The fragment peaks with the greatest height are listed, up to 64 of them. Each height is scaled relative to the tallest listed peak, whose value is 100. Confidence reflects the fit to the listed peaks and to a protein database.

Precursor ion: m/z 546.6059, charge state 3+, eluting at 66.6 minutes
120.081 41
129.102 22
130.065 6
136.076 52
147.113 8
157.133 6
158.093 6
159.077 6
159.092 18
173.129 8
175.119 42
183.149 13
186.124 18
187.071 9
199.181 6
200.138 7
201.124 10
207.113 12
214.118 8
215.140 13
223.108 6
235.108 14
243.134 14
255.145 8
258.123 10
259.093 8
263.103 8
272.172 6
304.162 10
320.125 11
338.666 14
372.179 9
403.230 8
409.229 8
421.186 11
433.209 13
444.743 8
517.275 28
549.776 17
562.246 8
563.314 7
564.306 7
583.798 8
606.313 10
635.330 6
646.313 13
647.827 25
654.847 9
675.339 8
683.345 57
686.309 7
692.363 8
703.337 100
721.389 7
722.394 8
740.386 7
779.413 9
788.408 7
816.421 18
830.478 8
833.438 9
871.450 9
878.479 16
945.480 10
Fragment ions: [(175.119, "y1 +R"), (304.162, "y2 +E"), (403.230, "y3 +V"), (517.275, "y4 +N"), (646.313, "y5 +E"), (703.337, "y6 +G"), (816.421, "y7 +I"), (564.306, "b5"), (158.093, "y1-NH3"), (686.309, "y6-NH3"), (320.125, "b3-H2O"), (433.209, "b4-H2O"), (675.339, "b6-H2O"), (223.108, "a2"), (372.179, "int IEE"), (136.076, "immonium Y")]
Best candidate: YSSIIEEIGENVER (99%)
Chemical formula: C70H112N18O27; Error: +0.9 ppm; Share of listed intensity explained: 38%; Observed mass: 1636.796 Da; Order not fixed by the main ion series: Y1-I5

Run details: Sample source (organism): Maribacter sp. MAR_2009_72. Recorded for this sample: strain: MAR_2009_72 (DSM 29384); material: cells; medium: HaHa_100V with 0.3 g/L casamino acids; treatment: galactose; dose: 2 g/L; time: harvest at OD600 0.25. Digestion of the proteins employed trypsin. The instrument was Q Exactive HF, and the fragmentation method was HCD.